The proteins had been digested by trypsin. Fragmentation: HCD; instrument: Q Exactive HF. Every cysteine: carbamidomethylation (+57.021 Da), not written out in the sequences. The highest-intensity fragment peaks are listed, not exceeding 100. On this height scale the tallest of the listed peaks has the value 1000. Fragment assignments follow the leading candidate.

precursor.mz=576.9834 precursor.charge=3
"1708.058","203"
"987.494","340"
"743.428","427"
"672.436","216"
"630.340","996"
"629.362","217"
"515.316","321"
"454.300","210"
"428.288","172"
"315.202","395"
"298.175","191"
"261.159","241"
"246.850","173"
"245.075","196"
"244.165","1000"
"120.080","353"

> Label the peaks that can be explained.
| m/z | ion |
|---|---|
| 120.080 | F immonium |
| 244.165 | y2 |
| 245.075 | int DE |
| 261.159 | int IF |
| 298.175 | y3-NH3 |
| 315.202 | y3 |
| 428.288 | y4 |
| 515.316 | y5 |
| 629.362 | b6 |
| 630.340 | y6 |
| 743.428 | y7 |
| 987.494 | y9 |

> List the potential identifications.
APSIIFIDEIDSIAPK
Chance of being right: 95%

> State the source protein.
AAA family ATPase, CDC48 subfamily protein (cdc48-4, A0A060HI06), residues 279 to 294; it is shared, with other genes numbering 3.

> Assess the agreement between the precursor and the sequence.
Compared with the calculated m/z (576.9855), the error amounts to -3.6 ppm.

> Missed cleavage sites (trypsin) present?
Zero.